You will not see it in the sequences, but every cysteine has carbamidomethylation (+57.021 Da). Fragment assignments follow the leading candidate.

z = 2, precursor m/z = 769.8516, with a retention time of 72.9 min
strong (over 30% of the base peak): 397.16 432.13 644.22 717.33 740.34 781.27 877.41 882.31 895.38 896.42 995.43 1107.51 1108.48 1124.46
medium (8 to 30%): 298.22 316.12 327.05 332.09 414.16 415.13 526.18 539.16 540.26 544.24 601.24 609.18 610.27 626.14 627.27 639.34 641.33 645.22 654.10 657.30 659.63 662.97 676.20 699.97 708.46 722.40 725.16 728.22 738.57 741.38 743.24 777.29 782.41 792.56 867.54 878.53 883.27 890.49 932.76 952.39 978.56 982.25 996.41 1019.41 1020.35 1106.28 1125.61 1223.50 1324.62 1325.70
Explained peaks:
m/z 316.12: b3
m/z 397.16: b4-H2O
m/z 414.16: y4-H2O
m/z 415.13: b4
m/z 432.13: y4
m/z 526.18: b5-H2O
m/z 544.24: b5
m/z 639.34: b6-H2O
m/z 644.22: y6
m/z 645.22: y6 iso1
m/z 657.30: b6
m/z 662.97: y12++
m/z 717.33: b13++
m/z 740.34: b7-H2O
m/z 741.38: b7-H2O iso1
m/z 781.27: y7
m/z 782.41: y7 iso1
m/z 877.41: b8-H2O
m/z 878.53: b8-H2O iso1
m/z 882.31: y8
m/z 883.27: y8 iso1
m/z 895.38: b8
m/z 896.42: b8 iso1
m/z 995.43: y9
m/z 996.41: y9 iso1
m/z 1107.51: b10
m/z 1108.48: b10 iso1
m/z 1124.46: y10
m/z 1125.61: y10 iso1
m/z 1223.50: y11
m/z 1324.62: y12
m/z 1325.70: y12 iso1
Rank 1: DVTVELTHPDPNDS, very high
PTMs: none; Molecular formula: C64H99N17O27; Theoretical neutral mass: 1537.6896 Da; Precursor error: -0.6 ppm; Explained intensity: 71%; From protein: Elongation factor Tu, mitochondrial (tuf1, Q9Y700); Taxon: Schizosaccharomyces pombe; Order not fixed by the main ion series: D1-V2, P9-D10, P11-D13

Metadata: Sample from Schizosaccharomyces pombe OY26. Recorded for this sample: strain: oy26; material: whole cell lysate; extract: in-gel digest with AspN. The proteins were cleaved with Asp-N. Acquisition details: instrument LTQ Orbitrap Elite, fragmentation CID. Low-resolution MS/MS; allow 0.5 m/z on fragment masses.